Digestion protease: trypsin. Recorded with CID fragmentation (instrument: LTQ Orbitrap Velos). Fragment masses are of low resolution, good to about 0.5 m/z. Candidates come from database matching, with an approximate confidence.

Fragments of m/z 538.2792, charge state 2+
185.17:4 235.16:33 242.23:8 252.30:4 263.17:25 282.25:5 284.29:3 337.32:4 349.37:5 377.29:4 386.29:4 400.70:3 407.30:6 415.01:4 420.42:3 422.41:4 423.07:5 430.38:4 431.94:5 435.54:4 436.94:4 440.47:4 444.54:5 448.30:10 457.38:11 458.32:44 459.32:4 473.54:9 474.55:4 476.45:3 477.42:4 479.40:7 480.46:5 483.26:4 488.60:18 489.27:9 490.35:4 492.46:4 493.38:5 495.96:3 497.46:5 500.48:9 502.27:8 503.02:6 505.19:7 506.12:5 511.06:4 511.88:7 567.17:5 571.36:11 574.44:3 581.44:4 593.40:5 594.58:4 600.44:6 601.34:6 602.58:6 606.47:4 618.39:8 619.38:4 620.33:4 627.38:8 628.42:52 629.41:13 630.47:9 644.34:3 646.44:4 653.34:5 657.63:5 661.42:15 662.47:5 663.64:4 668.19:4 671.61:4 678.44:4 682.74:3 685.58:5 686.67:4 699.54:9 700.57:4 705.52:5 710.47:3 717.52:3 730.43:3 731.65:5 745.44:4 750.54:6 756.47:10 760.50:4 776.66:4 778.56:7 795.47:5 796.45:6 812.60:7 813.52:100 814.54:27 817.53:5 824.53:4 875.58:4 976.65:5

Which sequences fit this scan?
VYGQGLSEGR(+10)
Estimated probability: 0.99

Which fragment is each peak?
185.17 y1, 235.16 a2, 242.23 y2, 263.17 b2, 448.30 b4, 458.32 y4, 459.32 y4 M+1, 571.36 y5, 600.44 b6-H2O, 601.34 b6-NH3, 618.39 b6, 619.38 b6 M+1, 628.42 y6, 629.41 y6 M+1, 705.52 b7, 756.47 y7, 795.47 y8-H2O, 796.45 y8-NH3, 813.52 y8, 814.54 y8 M+1

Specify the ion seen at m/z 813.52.
The ion observed at m/z 813.52 is y8. It represents the last 8 residues (GQGLSEGR), charge 1+.

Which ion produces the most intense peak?
m/z 813.52 = y8; the last 8 residues (GQGLSEGR), charge 1+.